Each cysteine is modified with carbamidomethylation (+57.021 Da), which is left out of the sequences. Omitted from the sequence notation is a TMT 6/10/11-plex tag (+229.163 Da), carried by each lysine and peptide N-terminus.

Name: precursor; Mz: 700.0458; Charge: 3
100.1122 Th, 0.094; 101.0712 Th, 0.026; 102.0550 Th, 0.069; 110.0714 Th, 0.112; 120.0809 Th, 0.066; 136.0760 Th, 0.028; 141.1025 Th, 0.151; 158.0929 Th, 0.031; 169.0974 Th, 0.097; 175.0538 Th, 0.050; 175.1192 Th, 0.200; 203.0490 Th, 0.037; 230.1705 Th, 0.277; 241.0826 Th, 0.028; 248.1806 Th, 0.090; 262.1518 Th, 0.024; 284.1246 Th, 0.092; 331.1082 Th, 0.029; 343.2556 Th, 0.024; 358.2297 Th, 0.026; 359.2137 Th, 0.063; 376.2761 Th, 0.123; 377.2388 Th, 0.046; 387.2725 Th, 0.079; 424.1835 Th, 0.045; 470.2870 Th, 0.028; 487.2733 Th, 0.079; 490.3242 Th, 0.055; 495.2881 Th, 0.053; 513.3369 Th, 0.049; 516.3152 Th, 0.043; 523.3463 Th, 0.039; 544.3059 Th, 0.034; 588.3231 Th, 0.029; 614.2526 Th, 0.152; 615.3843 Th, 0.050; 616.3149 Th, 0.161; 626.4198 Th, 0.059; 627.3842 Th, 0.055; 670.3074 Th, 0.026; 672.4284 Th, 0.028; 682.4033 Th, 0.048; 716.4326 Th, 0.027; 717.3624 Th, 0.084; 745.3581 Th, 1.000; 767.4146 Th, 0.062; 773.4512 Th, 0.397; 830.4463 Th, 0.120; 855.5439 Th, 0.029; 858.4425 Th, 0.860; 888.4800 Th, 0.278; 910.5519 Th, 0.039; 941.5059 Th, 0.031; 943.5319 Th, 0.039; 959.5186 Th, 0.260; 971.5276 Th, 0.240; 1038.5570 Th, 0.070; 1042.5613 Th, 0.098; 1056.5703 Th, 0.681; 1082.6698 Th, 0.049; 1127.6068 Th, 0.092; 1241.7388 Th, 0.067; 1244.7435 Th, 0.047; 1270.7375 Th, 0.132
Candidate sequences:
- EQEELLAPADGTVELVR - 99%
Chemical formula: C88[13C]4H153N22[15N]O32
Calculated mass: 2097.1157 Da
Intensity explained: 75%
Cleavages seen: 15 of 16
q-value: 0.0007
Protein's organism: Homo sapiens
Measured neutral mass: 2097.116 Da
Fragment annotation:
175.1192	y1
387.2725	y3
516.3152	y4
615.3843	y5
716.4326	y6
773.4512	y7
888.4800	y8
959.5186	y9
1056.5703	y10
1127.6068	y11
359.2137	b1
487.2733	b2
616.3149	b3
745.3581	b4
858.4425	b5
971.5276	b6
1042.5613	b7
158.0929	y1-NH3
941.5059	y9-H2O
1038.5570	y10-H2O
588.3231	a3
717.3624	a4
830.4463	a5
943.5319	a6
141.1025	AP-CO internal
169.0974	AP internal
284.1246	PAD internal
101.0712	immonium Q
102.0550	immonium E
230.1705	intact tag

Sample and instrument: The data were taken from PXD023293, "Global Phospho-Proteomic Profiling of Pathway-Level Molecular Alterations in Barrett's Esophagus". The material is from Homo sapiens. Experimental condition: material: esophageal biopsy; multiplexed: Barrett's esophagus, paired adjacent normal and non-Barrett's control biopsies. Peptides were generated by digestion with trypsin. The mass spectrometer was Q Exactive HF-X. The peak lists were processed by MaxQuant, which moves fragments of known charge to their 1+ m/z.